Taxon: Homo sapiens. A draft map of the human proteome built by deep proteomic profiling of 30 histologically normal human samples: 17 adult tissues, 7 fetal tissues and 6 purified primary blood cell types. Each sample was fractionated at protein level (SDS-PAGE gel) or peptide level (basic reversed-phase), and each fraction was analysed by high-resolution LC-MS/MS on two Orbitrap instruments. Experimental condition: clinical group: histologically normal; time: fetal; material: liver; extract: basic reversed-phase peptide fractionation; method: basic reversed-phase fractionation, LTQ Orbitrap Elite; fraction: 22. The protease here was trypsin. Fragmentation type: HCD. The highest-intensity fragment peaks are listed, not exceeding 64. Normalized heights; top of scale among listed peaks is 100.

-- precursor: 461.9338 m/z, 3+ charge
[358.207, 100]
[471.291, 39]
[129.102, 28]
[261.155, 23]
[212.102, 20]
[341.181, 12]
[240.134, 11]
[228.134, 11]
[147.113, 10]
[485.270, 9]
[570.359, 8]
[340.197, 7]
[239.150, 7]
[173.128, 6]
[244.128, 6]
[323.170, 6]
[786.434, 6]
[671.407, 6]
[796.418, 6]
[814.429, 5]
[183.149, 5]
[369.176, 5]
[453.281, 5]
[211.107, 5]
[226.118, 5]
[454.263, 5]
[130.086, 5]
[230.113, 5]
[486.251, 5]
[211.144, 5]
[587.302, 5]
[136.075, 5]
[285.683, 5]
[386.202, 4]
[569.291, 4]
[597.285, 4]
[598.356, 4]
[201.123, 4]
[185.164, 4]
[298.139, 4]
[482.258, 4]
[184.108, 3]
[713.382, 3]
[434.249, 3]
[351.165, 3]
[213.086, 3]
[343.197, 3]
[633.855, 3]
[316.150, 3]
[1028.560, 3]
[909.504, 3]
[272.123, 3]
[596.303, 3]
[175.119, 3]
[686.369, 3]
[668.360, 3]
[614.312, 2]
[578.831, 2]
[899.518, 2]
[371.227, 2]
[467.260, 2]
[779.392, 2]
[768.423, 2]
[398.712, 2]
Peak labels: y3 358.21, y4 471.29, y1-H2O 129.10, y2 261.16, internal PN 212.10, y3-NH3 341.18, b2 228.13, y1 147.11, b4 485.27, y5 570.36, y3-H2O 340.20, internal TV-CO 173.13, y2-NH3 244.13, y7 786.43, y6 671.41, b7-H2O 796.42, b7 814.43, internal LP-CO 183.15, y4-H2O 453.28, b2-NH3 211.11, y4-NH3 454.26, y1-NH3 130.09, internal KEID 486.25, internal LP 211.14, y5++ 285.68, internal QKE 386.20, b5 598.36, internal TV 201.12, internal DTV-H2O 298.14, internal PN-CO 184.11, b6 713.38, y11-H2O++ 633.86, internal DTV 316.15, y9 1028.56, y10++ 578.83, y8 899.52, internal KEI 371.23, b4-H2O 467.26, y7-H2O 768.42, b7-H2O++ 398.71
Putative peptide: VQKEIDTVLPNK - 99%
Modifications: none
Chemical formula: C61H106N16O20
Mass error: +1.9 ppm
Intensity explained: 80%
Bond coverage: 10 of 11
Order taken from the database: V1-Q2